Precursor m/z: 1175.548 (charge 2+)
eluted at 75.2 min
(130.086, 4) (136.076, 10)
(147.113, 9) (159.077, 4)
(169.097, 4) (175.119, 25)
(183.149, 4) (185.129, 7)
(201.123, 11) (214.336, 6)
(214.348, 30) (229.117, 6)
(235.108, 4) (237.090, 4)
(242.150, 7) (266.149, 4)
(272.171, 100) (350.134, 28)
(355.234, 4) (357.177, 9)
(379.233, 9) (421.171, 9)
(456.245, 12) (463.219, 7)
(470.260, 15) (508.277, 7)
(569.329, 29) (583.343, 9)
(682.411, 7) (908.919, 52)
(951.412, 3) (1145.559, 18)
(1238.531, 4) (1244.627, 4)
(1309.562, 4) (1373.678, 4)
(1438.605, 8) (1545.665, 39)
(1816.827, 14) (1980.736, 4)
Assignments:
m/z 175.12: y1
m/z 272.17: y2
m/z 951.41: y8
m/z 1238.53: y11
m/z 1309.56: y12
m/z 1438.61: y13
m/z 1816.83: y17
m/z 908.92: y17^2+
m/z 235.11: b2
m/z 350.13: b3
m/z 463.22: b4
m/z 159.08: int(GT)
m/z 169.10: int(AP)
m/z 185.13: int(IA)
m/z 201.12: int(DI-CO)
m/z 229.12: int(DI)
m/z 266.15: int(APP)
m/z 379.23: int(IAPP)
m/z 508.28: int(PPAIE)
First choice: SFDIAPPAIEAGTEFSQDSDPR
Chance of being right: 0.90
Modified residues: none
Neutral mass: 2349.081 Da
Order not shown by the fragments: S1-F2, P6-I9, G12-E14, F15-D20

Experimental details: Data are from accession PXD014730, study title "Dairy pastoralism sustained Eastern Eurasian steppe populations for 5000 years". The sample: organism: Homo sapiens (ancient); material: dental calculus; extract: demineralized, SP3 protein extraction. Enzyme used for proteolysis: trypsin. Acquisition instrument: Q Exactive.